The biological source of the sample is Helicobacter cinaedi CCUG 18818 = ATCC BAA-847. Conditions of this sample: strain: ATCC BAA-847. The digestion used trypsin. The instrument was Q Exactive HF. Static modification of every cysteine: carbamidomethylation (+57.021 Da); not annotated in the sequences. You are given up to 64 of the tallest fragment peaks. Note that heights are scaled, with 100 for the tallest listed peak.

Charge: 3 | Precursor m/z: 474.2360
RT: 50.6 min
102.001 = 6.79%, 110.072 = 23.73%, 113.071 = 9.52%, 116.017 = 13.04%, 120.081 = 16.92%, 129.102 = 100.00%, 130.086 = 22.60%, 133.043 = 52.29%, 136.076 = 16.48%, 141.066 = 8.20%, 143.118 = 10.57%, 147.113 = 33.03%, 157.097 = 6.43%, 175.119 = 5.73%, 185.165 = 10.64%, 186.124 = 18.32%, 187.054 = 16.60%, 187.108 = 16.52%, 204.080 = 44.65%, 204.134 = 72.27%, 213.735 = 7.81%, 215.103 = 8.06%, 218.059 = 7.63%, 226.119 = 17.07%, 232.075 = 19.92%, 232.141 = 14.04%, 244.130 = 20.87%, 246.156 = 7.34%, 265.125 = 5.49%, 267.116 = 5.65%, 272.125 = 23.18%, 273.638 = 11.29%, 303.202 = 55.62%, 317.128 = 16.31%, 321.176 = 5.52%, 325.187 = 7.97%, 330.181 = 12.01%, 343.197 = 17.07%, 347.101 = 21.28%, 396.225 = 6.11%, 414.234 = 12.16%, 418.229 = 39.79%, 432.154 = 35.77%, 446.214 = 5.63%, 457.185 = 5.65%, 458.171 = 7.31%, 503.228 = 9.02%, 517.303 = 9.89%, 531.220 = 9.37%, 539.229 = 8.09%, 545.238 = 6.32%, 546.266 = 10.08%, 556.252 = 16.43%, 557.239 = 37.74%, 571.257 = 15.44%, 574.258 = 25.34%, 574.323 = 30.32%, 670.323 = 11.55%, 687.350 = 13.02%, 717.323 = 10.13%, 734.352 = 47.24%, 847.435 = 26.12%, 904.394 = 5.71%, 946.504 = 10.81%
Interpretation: CADKVICGVDVGK
Match confidence: near certain, 99%
Calculated mass: 1419.6850 Da; Precursor mass error: +0.8 ppm; Bonds covered: 11 of 12; Source protein: HAD superfamily hydrolase (HCBAA847_1292, A0AAI8MMN8); Location: 384-396; Residues the ladder does not order: C1-A2
Peak assignments: 147.113 is y1; 204.134 is y2; 303.202 is y3; 418.229 is y4; 517.303 is y5; 574.323 is y6; 734.352 is y7; 847.435 is y8; 946.504 is y9; 232.075 is b2; 347.101 is b3; 687.350 is b6; 904.394 is b8; 129.102 is y1-H2O; 130.086 is y1-NH3; 186.124 is y2-H2O; 187.108 is y2-NH3; 717.323 is y7-NH3; 457.185 is b4-H2O; 458.171 is b4-NH3; 556.252 is b5-H2O; 557.239 is b5-NH3; 670.323 is b6-NH3; 133.043 is a1; 204.080 is a2; 157.097 is internal-GV; 215.103 is internal-VD; 218.059 is internal-CG; 244.130 is internal-DK; 272.125 is internal-GVD; 317.128 is internal-CGV; 343.197 is internal-DKV; 414.234 is internal-ADKV; 432.154 is internal-CGVD